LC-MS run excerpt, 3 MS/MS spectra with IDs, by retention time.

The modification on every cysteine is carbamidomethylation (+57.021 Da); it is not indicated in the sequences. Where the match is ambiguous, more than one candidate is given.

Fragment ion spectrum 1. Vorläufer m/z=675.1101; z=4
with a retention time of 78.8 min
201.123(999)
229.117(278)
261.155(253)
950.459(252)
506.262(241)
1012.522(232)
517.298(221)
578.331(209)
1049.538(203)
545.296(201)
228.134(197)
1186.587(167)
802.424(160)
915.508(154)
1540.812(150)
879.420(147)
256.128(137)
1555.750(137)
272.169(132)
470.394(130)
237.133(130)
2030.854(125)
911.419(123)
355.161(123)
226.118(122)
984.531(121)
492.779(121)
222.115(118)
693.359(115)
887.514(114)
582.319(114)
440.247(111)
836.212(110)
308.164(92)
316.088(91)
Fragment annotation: 261.155 y2+ +NK; 578.331 y5+ +GFL; 693.359 y6+ +N[Deamidated]; 879.420 y7+ +W; 950.459 y8+ +A; 1049.538 y9+ +V; 1186.587 y10+ +H; 229.117 b2+ +EV; 355.161 b4-H2O+; 1012.522 b10-H2O+; 201.123 a2+; 228.134 int(LN); 237.133 int(HV); 256.128 int(PSA); 545.296 int(PRPGH)
Candidates, best first:
- EVSGIPRPGHIPSAIHVAWN[Deamidated]GFLNK 0.90
Calculated mass: 2696.4187 Da
Matched intensity: 58%
Bond coverage: 8 of 24

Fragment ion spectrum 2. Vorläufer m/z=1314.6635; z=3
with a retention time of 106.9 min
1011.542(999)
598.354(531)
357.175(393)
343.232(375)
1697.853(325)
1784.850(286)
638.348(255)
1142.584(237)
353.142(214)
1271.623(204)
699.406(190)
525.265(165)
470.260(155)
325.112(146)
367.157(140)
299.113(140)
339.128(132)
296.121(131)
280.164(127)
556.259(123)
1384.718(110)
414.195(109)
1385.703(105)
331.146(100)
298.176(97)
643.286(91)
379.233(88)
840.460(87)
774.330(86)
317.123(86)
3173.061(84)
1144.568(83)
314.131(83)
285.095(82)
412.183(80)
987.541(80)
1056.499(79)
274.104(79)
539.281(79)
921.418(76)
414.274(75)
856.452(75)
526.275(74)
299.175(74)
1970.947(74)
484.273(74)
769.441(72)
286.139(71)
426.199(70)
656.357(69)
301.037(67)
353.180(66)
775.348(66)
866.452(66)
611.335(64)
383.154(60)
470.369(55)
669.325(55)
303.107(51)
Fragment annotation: 343.232 y3+ +PVK; 414.274 y4+ +A; 598.354 y6+ +PS; 699.406 y7+ +T; 1011.542 y10+ +PSQ; 1142.584 y11+ +M; 1271.623 y12+ +E; 1384.718 y13+ +L; 1697.853 y16+ +PSE; 1784.850 y17+ +S; 1970.947 y19+ +SV; 357.175 b3+ +NEI; 470.260 b4+ +L; 656.357 b6+ +SV; 769.441 b7+ +I; 987.541 b9+ +AF; 484.273 y5-NH3+; 539.281 b5-H2O+; 638.348 b6-H2O+; 274.104 int(SGE); 280.164 int(PIS-H2O); 286.139 int(TPS); 296.121 int(PSE-H2O); 298.176 int(PIS); 314.131 int(PSE); 353.180 int(PSAP); 414.195 int(PSQT); 556.259 int(PSELE)
Candidates, best first:
- NEILSVIAFLQQMSGEPISVSPSELEMPSQTPSAPVK at M+1 0.85
Calculated mass: 3939.9850 Da
Matched intensity: 66%
Bond coverage: 16 of 36

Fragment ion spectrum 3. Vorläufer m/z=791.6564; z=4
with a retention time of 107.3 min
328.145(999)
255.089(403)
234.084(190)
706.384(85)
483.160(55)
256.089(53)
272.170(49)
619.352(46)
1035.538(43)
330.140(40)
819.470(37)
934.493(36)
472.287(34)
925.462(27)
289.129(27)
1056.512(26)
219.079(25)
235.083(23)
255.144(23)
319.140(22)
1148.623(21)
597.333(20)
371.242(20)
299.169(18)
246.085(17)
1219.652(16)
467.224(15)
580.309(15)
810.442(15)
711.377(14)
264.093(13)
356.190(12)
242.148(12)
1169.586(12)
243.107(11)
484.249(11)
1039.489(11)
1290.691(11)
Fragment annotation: 272.170 y2+ +PR; 371.242 y3+ +V; 472.287 y4+ +T; 619.352 y5+ +F; 706.384 y6+ +S; 819.470 y7+ +L; 934.493 y8+ +D; 1035.538 y9+ +T; 1148.623 y10+ +L; 1219.652 y11+ +A; 1290.691 y12+ +A; 299.169 b3+ +VAQ; 484.249 b5+ +AN; 597.333 b6+ +I; 711.377 b7+ +N; 810.442 b8+ +V; 925.462 b9+ +D; 1056.512 b10+ +M; 1169.586 b11+ +I; 255.144 y2-NH3+; 467.224 b5-NH3+; 580.309 b6-NH3+; 1039.489 b10-NH3+; 356.190 int(IQN)
Candidates, best first:
- VAQANINVDMIIQNMSQAALTDLSFTVPR at M+3 0.85
- VAQANINVDMIIQN[Deamidated]MSQAALTDLSFTVPR at M+2 0.10
Calculated mass: 3159.6057 Da
Matched intensity: 25%
Bond coverage: 19 of 28

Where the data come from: Sample organism: Nitrospira moscoviensis. Experimental condition: run type: fraction series; strain: M-1; genome: NZ_CP011801.1; material: cells; medium: NOB mineral salts medium with nitrite; setting: membrane bioreactor, steady state; extract: soluble protein fraction, high pH reversed-phase fractionated; fraction: high pH fraction 8. Protease for the digest: trypsin. Measured on Q Exactive.